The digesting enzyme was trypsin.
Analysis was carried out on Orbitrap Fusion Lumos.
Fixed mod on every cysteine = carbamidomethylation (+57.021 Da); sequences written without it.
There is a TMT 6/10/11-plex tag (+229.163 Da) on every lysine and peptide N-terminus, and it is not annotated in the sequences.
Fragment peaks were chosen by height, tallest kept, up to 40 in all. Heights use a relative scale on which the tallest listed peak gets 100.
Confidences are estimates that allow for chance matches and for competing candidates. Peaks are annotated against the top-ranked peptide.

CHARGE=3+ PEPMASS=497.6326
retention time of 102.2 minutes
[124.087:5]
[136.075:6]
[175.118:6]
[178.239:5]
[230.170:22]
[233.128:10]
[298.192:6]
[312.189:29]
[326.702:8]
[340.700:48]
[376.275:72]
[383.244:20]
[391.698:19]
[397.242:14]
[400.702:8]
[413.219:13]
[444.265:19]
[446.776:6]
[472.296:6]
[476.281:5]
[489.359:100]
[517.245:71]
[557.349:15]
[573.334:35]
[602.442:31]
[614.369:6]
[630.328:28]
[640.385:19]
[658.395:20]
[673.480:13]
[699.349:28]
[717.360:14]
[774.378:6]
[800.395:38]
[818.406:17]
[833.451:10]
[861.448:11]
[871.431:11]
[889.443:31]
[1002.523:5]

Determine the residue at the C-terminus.
K (lysine).

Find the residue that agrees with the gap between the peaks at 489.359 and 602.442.
A difference of 113.083 is observed; it matches leucine or isoleucine (L/I), residue mass 113.084.

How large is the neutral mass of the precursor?
The calculation (m/z − 1.00728) × 3 returns 1489.876 Da.

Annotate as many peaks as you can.
y1 at 376.275; y2 at 489.359; y3 at 602.442; y4 at 673.480; b3 at 517.245; b4 at 630.328; b5 at 717.360; b6 at 818.406; b7 at 889.443; b8 at 1002.523; b5-H2O at 699.349; b6-H2O at 800.395; b7-H2O at 871.431; a7 at 861.448; intact tag at 230.170

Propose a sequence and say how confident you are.
- GDDLSTAILK, probability 0.99
Likely co-fragmented peptide: VDLTPYPTISR/3 at m/z 497.62, with y1 at 175.118; b2 at 444.265; y4 at 476.281; b3 at 557.349; y5 at 573.334; b4 at 658.395; y7 at 833.451